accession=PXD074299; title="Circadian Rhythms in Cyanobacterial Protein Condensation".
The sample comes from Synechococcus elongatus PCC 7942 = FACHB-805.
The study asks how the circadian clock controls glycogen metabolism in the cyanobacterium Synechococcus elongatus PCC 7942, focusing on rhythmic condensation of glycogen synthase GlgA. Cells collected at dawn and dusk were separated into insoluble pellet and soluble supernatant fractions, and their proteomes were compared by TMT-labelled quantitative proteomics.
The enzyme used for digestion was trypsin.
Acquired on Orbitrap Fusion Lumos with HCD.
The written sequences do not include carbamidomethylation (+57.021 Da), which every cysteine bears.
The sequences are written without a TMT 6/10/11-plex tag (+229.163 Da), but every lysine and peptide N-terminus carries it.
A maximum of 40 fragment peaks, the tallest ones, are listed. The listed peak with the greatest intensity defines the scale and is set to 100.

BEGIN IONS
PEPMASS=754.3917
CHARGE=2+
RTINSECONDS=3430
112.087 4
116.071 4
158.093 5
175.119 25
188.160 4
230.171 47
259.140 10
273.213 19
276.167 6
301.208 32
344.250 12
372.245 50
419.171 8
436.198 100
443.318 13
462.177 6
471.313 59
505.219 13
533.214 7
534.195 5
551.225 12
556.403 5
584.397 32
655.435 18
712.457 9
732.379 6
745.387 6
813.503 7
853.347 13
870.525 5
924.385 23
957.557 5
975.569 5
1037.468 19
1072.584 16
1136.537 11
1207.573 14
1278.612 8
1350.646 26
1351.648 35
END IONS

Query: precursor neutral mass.
1506.769 Da, i.e. (m/z − 1.00728) × 2.

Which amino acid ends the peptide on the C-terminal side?
Arginine, symbol R.

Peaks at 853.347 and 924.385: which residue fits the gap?
The observed gap, 71.038, agrees with the residue mass of alanine (A), 71.037.

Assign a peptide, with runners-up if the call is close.
AAVIAGTGSN(+0.98)CTR (99%)

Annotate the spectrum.
  175.119 y1 +R
  276.167 y2 +T
  436.198 y3 +C
  551.225 y4 +N(+0.98)
  853.347 y8
  924.385 y9 +A
  1037.468 y10 +I
  1136.537 y11 +V
  1207.573 y12 +A
  301.208 b1 +A
  372.245 b2 +A
  471.313 b3 +V
  584.397 b4 +I
  655.435 b5 +A
  712.457 b6 +G
  813.503 b7 +T
  870.525 b8 +G
  957.557 b9 +S
  1072.584 b10 +N(+0.98)
  158.093 y1-NH3
  259.140 y2-NH3
  419.171 y3-NH3
  533.214 y4-H2O
  534.195 y4-NH3
  273.213 a1
  344.250 a2
  443.318 a3
  556.403 a4
  745.387 precursor-H2O++
  112.087 imm. R-NH3
  230.171 intact tag

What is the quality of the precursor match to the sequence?
Calc. m/z 754.3904, error +1.7 ppm.

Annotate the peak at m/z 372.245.
m/z 372.245 is assigned as b2, that is, the first 2 residues (AA), charge 1+.

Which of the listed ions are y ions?
y1, y2, y3, y4, y8, y9, y10, y11 and y12.

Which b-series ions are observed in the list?
b1, b2, b3, b4, b5, b6, b7, b8, b9 and b10.